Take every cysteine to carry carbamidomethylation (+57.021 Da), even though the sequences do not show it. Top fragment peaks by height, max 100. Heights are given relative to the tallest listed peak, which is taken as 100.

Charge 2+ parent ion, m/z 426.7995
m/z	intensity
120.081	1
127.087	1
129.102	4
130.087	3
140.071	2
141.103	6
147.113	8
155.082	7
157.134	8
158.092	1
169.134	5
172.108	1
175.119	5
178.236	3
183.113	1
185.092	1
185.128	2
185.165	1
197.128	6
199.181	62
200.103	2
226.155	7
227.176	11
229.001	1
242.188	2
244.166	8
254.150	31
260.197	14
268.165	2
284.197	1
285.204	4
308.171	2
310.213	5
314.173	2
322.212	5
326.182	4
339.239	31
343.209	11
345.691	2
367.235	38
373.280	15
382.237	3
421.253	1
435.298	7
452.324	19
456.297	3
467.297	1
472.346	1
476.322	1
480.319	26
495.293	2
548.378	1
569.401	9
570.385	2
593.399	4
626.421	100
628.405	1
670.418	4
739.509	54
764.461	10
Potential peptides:
1. ILGPVIIK, 99%
PTMs: none
Cleavages seen: 7 of 7
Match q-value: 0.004
Residues whose order the peaks leave open: none
Peaks accounted for: int(GP-CO) (127.09) | y(1)-H2O (129.10) | y(1)-NH3 (130.09) | y(1) (147.11) | int(GP) (155.08) | int(PV-CO) (169.13) | int(PV) (197.13) | a(2) (199.18) | b(2) (227.18) | y(2)-H2O (242.19) | int(GPV) (254.15) | y(2) (260.20) | int(LGP) (268.17) | b(3) (284.20) | y(5)^2+ (285.20) | int(PVI) (310.21) | int(LGPV) (367.24) | y(3) (373.28) | a(5) (452.32) | y(4) (472.35) | b(5) (480.32) | y(5) (569.40) | b(6) (593.40) | y(6) (626.42) | y(7) (739.51)

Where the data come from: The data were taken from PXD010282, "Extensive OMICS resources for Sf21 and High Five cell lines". The study's record names Spodoptera frugiperda and Trichoplusia ni. Conditions of this sample: strain: High Five; material: cells; extract: tryptic peptides, high pH reversed-phase prefractionated; method: MaxQuant Andromeda peak list, HCD FTMS. The enzyme used for digestion was trypsin. These are deconvoluted peaks, so an ion of higher charge, the precursor included, can appear at its 1+ m/z.